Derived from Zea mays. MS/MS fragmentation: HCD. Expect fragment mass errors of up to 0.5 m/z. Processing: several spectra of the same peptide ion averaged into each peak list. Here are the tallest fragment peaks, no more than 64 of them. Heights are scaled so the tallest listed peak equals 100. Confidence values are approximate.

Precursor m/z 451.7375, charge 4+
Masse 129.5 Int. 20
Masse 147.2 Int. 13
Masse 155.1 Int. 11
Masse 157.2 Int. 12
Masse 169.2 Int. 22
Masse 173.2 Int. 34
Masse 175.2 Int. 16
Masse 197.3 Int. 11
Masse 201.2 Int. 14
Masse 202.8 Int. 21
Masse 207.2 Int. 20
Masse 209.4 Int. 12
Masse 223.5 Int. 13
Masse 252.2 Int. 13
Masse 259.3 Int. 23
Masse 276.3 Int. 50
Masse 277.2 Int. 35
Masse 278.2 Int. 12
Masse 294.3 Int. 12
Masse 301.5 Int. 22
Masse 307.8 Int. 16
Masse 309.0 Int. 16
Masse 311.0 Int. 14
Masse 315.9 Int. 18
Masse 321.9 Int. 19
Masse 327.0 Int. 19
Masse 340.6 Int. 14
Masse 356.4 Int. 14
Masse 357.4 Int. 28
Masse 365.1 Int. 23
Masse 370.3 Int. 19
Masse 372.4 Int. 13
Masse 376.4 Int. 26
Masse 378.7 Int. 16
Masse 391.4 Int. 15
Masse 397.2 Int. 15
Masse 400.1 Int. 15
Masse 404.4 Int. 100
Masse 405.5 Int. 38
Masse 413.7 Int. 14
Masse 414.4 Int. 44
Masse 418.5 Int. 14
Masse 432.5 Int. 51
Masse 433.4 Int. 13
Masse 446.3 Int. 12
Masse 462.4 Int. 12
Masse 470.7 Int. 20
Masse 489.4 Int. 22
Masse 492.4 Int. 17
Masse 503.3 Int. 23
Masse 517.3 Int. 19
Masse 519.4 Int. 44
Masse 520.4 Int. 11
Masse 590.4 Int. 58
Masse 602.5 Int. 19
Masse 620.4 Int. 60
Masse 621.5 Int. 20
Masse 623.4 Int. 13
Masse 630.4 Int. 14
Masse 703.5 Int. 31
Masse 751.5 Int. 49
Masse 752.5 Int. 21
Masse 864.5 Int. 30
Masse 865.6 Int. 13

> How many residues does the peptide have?
Length: 16 residues.

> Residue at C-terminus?
K, that is, lysine.

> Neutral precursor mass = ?
Multiplying (m/z − 1.00728) by 4 gives a neutral mass of 1802.921 Da.

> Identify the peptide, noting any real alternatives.
NPVHNGHALLMTDTRK
P(correct): 99%

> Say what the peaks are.
147.2 = y1, 202.8 = y3^2+, 404.4 = y3, 405.5 = y3 isotope, 414.4 = b8^2+, 489.4 = y8^2+, 519.4 = y4, 520.4 = y4 isotope, 620.4 = y5, 621.5 = y5 isotope, 751.5 = y6, 752.5 = y6 isotope, 864.5 = y7, 865.6 = y7 isotope

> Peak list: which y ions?
y1, y3, y4, y5, y6, y7 and y8.

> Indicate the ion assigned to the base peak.
The ion y3 accounts for m/z 404.4: the last 3 residues (TRK), charge 1+.